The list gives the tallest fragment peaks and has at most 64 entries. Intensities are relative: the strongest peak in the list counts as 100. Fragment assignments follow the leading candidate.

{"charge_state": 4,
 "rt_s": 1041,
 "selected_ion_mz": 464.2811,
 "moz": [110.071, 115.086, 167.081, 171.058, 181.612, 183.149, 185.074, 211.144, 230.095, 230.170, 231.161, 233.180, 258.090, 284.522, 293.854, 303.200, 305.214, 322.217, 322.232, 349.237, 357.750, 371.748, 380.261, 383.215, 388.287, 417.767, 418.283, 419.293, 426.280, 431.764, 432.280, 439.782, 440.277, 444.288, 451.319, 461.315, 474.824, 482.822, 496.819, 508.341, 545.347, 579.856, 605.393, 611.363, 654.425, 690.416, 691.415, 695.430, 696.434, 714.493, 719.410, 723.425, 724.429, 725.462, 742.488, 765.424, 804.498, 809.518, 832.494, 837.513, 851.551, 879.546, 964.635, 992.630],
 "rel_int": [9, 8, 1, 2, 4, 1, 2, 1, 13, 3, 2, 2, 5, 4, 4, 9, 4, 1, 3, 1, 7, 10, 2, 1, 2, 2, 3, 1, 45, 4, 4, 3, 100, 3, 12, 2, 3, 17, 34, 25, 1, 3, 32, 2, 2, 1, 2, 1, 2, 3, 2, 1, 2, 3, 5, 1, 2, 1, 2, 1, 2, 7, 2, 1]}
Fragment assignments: y1 (451.319), y2 (508.341), y3 (605.393), y3++ (303.200), y4 (765.424), y4++ (383.215), b1 (461.315), b1++ (231.161), b4 (742.488), b4++ (371.748), b5 (879.546), b5++ (440.277), b5+++ (293.854), b6 (992.630), b6++ (496.819), b7++ (545.347), b3-NH3 (654.425), b4-NH3 (725.462), b5-NH3++ (431.764), a4 (714.493), a5 (851.551), a6 (964.635), PI-CO internal (183.149), PI internal (211.144), PC[+57.0215]-CO internal (230.095), PC[+57.0215] internal (258.090), immonium H (110.071), whole tag (305.214)
ID: [+304.2071]-RPIAHLPC[+57.0215]PGK[+304.2071]
Conf.: near certain
Other contenders: none
Modified residues: a TMTpro tag on the N-terminus, carbamidomethylation on C8 and a TMTpro tag on K11
Formula: C71[13C]14H142N20[15N]4O19S
Precursor mass error: -0.1 ppm
Intensity explained: 66%
Bond coverage: 8 of 10
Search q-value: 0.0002
Protein match: Chromatin assembly factor 1 subunit B (CHAF1B, Q13112)
Position in protein: 276-286
Neutral mass: 1853.095 Da

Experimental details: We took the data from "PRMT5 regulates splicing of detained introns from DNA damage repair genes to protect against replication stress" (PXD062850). organism=Homo sapiens. Urea lysis, reduction and alkylation, chloroform-methanol precipitation, LysC/trypsin digestion, TMT labelling, basic pH reversed-phase fractionation (96 concatenated to 24, 12 analysed), LC-MS/MS on Orbitrap Eclipse. Recorded for this sample: material: Merkel cell carcinoma cells. Proteins were subjected to digestion with trypsin. Mass spectrometer: Orbitrap Eclipse. Fragmentation method: HCD.